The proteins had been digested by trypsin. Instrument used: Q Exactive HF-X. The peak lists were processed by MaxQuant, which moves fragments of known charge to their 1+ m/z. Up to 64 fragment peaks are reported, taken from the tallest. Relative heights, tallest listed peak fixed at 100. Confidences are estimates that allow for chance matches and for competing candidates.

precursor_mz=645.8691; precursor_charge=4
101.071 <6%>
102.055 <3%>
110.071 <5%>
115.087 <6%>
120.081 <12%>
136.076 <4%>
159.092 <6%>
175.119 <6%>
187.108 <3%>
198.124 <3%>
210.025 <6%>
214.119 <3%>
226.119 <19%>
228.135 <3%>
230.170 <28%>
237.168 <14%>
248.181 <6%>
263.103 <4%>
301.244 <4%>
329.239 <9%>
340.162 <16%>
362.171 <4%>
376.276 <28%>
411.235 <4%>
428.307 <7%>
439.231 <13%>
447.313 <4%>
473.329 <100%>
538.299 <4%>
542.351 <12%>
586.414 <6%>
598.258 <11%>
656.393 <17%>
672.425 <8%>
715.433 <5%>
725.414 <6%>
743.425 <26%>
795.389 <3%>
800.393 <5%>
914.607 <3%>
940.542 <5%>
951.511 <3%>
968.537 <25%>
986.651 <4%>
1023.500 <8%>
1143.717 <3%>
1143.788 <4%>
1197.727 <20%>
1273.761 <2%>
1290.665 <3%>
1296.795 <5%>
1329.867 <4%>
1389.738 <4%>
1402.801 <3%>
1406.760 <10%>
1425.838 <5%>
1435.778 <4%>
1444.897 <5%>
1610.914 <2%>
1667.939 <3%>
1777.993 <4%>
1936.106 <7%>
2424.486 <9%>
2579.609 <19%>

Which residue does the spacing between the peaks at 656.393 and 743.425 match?
The gap comes to 87.032. The residue that fits is serine (S), residue mass 87.032.

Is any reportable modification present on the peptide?
Yes, this peptide has a TMT 6/10/11-plex tag on the N-terminus and a TMT 6/10/11-plex tag on K19.

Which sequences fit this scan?
1) [TMT6plex]-VVNNSPQPQNVVFDVQIPK[TMT6plex] 99%

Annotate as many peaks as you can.
y1 at 376.276; y2 at 473.329; y2^2 at 237.168; y3 at 586.414; b1 at 329.239; b2 at 428.307; b3 at 542.351; b4 at 656.393; b5 at 743.425; b7 at 968.537; b11 at 1406.760; b5-H2O at 725.414; b7-NH3 at 951.511; b10-NH3 at 1290.665; b11-NH3 at 1389.738; a1 at 301.244; a5 at 715.433; a7 at 940.542; PQ-CO internal at 198.124; VN internal at 214.119; PQ internal at 226.119; VQ internal at 228.135; FD internal at 263.103; PQN internal at 340.162; VFD internal at 362.171; PQNV internal at 439.231; PQNVV internal at 538.299; Q immonium at 101.071; F immonium at 120.081; whole tag at 230.170